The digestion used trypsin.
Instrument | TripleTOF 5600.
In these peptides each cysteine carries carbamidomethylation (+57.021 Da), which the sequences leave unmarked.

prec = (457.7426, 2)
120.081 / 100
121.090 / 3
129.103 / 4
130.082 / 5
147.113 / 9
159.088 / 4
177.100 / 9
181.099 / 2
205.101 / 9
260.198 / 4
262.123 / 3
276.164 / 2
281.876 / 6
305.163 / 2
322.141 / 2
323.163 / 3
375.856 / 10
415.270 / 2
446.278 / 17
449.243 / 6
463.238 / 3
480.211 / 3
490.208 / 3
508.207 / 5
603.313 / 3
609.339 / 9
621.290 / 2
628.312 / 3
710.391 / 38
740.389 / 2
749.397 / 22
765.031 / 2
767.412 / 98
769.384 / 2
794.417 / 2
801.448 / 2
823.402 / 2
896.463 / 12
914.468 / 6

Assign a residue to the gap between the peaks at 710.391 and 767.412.
Here the gap is 57.021, a match for glycine (G) with its residue mass of 57.021.

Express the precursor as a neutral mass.
A neutral mass of 913.471 Da follows from (m/z − 1.00728) × 2.

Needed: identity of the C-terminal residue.
K (lysine).

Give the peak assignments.
147.113 -> y1, 260.198 -> y2, 446.278 -> y3, 609.339 -> y4, 710.391 -> y5, 767.412 -> y6, 129.103 -> y1-H2O, 749.397 -> y6-H2O, 177.100 -> a2, 322.141 -> int GTY, 463.238 -> int YWI, 120.081 -> Imm-F

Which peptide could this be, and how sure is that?
FGTYWIK
ID confidence: 0.99

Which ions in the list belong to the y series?
y1, y2, y3, y4, y5 and y6.